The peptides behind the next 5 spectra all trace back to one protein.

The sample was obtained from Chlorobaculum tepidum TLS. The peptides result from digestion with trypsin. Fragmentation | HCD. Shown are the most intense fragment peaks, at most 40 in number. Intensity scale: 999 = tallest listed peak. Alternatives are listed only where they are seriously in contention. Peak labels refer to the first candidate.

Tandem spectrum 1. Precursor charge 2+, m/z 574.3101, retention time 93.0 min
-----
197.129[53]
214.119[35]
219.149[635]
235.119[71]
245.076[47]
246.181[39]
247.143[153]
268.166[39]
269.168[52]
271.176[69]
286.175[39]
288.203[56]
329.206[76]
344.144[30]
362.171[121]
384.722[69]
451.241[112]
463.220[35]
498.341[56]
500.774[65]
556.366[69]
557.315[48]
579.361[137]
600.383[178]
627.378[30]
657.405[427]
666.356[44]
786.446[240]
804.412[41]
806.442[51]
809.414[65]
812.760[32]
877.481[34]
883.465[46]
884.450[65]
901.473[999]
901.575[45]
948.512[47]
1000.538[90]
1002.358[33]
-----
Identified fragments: 901.473: y8 | 219.149: a2 | 657.405: y6 | 786.446: y7 | 600.383: y5 | 247.143: b2 | 362.171: b3 | 451.241: y8^2+ | 1000.538: y9 | 329.206: y6^2+ | 384.722: y7-H2O^2+ | 500.774: y9^2+ | 884.450: y8-NH3 | 245.076: internal DE | 883.465: y8-H2O | 344.144: internal VDE
Candidate: FVDEGPSLKR, high, 98%

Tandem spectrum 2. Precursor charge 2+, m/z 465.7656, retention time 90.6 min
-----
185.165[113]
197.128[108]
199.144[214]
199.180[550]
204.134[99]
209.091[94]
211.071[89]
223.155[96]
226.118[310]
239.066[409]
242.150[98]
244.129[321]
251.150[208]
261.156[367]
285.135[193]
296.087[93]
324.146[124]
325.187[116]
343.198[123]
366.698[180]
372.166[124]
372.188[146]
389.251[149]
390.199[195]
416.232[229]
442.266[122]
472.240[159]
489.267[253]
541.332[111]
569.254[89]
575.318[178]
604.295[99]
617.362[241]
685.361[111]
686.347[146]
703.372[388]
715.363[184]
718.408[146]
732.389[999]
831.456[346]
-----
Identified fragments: 732.389: y6 | 261.156: y2 | 831.456: y7 | 244.129: y2-NH3 | 489.267: y4 | 617.362: y5 | 416.232: y7^2+ | 199.144: b2 | 390.199: y3 | 715.363: y6-NH3 | 366.698: y6^2+ | 472.240: y4-NH3 | 372.188: y3-H2O | 343.198: internal VDK | 442.266: b4 | 541.332: b5
Candidate: VVDKVENK, high, 99%

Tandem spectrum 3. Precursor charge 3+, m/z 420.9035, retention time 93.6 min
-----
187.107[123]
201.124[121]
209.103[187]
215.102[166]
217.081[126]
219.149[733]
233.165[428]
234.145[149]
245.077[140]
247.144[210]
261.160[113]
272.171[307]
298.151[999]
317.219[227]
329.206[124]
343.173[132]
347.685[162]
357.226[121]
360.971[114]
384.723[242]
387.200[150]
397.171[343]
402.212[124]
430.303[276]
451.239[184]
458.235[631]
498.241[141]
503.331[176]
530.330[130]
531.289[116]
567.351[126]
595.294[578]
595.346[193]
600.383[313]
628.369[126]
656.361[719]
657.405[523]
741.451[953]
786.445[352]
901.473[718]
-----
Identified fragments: 901.473: y8 | 657.405: y6 | 233.165: a2 | 786.445: y7 | 600.383: y5 | 384.723: y7-H2O^2+ | 451.239: y8^2+ | 503.331: y4 | 329.206: y6^2+ | 261.160: b2
Candidate: IFVDEGPSLKR, high, 99%

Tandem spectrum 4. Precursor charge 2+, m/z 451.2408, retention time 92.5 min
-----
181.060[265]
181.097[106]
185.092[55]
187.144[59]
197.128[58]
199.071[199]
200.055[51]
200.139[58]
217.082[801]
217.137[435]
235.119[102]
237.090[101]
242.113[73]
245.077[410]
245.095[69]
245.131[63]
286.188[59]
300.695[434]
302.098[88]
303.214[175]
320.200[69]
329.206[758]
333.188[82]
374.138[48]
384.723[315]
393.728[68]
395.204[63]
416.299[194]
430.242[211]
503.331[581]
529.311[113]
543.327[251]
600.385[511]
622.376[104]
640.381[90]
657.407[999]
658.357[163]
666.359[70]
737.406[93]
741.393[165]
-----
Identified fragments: 657.407: y6 | 217.082: a2 | 329.206: y6^2+ | 503.331: y4 | 600.385: y5 | 300.695: y5^2+ | 245.077: b2 | 384.723: y7-H2O^2+ | 416.299: y3 | 303.214: y2 | 640.381: y6-NH3 | 302.098: b3 | 242.113: internal GPS | 320.200: y6-H2O^2+ | 393.728: y7^2+ | 286.188: y2-NH3 | 185.092: internal PS
Candidate: DEGPSLKR, high, 99%

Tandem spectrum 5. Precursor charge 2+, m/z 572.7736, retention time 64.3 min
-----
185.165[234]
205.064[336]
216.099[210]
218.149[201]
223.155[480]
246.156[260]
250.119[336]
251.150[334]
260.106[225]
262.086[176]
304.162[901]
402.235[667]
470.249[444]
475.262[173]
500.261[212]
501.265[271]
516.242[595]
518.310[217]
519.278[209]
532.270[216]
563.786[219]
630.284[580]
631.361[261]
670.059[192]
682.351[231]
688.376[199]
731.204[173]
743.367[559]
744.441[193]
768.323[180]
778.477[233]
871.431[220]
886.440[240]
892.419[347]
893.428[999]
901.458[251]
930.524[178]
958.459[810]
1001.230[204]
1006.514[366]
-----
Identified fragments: 304.162: y2 | 958.459: y8 | 516.242: y4 | 630.284: y5 | 743.367: y6 | 871.431: y7
Candidate: WSQLNPDER, high, 99%

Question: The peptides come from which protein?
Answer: Large ribosomal subunit protein uL22 (rplV, Q8KAH7).

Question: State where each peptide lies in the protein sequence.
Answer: WSQLNPDER (58-66), IFVDEGPSLKR (77-87), FVDEGPSLKR (78-87), DEGPSLKR (80-87), VVDKVENK (109-116).

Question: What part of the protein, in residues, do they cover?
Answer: 28 of 119 residues; coverage 24%.